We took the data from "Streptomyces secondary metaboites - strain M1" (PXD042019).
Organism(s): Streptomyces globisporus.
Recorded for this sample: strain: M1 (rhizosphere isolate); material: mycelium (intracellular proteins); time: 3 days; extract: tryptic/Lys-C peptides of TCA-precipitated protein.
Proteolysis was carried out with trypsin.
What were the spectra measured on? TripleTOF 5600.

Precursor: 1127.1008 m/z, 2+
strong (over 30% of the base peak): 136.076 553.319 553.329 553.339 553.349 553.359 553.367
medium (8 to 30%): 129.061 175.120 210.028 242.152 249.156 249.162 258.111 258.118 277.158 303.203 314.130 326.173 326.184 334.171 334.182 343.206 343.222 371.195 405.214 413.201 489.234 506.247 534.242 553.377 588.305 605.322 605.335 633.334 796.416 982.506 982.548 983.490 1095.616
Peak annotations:
y5+	553.349
imm(Y)	136.076
a2+	249.162
y3+	343.206
b3+	334.171
int. GAE	258.111
int. EVP	326.173
y3-NH3+	326.184
b4+	405.214
y7+	796.416
int. LGAE	371.195
b6+	633.334
int. LGA	242.152
y8+	982.506
y1+	175.120
a6+	605.335
y9+	1095.616
b2+	277.158
Possible sequences:
1. YLGAEVPSEVLLWQDPLPAR (confident)
Modifications: none | Chemical formula: C105H161N25O30 | Monoisotopic mass: 2252.1841 Da | Mass error: +1.3 ppm | Intensity explained: 40% | Protein match: Catalase-peroxidase (katG, A0ABM9H6E3) | Protein positions: 440-459 | Protein's organism: Streptomyces globisporus | Precursor neutral mass: 2252.187 Da | Stretches of unproven order: Y1-L2, E5-V6, P7-L11, Q14-D15, P16-L17, P18-A19